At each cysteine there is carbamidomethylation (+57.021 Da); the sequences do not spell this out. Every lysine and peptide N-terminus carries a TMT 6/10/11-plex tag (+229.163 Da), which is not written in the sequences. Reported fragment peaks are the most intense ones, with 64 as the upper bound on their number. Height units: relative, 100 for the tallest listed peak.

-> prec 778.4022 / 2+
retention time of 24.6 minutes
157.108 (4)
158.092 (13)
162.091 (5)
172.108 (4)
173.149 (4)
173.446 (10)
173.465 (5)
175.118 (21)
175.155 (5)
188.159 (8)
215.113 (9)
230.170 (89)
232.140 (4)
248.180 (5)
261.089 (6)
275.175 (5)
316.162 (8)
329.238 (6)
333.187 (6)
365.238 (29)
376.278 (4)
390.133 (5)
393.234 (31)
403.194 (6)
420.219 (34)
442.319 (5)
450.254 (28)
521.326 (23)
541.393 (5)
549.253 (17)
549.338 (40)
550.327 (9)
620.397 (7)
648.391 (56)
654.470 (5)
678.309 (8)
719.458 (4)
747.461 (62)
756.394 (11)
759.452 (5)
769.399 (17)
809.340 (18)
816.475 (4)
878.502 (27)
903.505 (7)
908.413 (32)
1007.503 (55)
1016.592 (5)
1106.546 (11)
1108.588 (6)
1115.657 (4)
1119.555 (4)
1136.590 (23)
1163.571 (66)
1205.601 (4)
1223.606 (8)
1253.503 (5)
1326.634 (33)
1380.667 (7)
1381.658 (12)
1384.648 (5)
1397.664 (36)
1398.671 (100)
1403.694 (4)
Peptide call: YGVVVMEESTGR, very high, 99%
PTMs: only the fixed ones; Molecular formula: C64[13C]4H111N16[15N]O22S; Precursor mass error: -1.1 ppm; Cleavages seen: 9 of 11; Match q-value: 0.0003; Source protein: Mannose-1-phosphate guanylyltransferase 1 (CYT1, O22287); Residues: 145-156
Marked peaks: 157.11 = y1-H2O+, 158.09 = y1-NH3+, 175.12 = y1+, 215.11 = y2-NH3+, 230.17 = intact tag, 232.14 = y2+, 261.09 = int. ME, 316.16 = y3-NH3+, 333.19 = y3+, 365.24 = a1+, 390.13 = int. MEE, 393.23 = b1+, 403.19 = y4-NH3+, 420.22 = y4+, 450.25 = b2+, 521.33 = a3+, 620.40 = a4+, 648.39 = b4+, 678.31 = y6+, 747.46 = b5+, 769.40 = parent-H2O++, 809.34 = y7+, 878.50 = b6+, 908.41 = y8+, 1106.55 = y10+, 1108.59 = a8+, 1136.59 = b8+, 1163.57 = y11+, 1205.60 = b9-H2O+, 1223.61 = b9+

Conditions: The biological source of the sample is Arabidopsis thaliana. Sample details: material: seedling. enzyme=trypsin. The peptide ions were fragmented by HCD; the mass spectrometer was Q Exactive.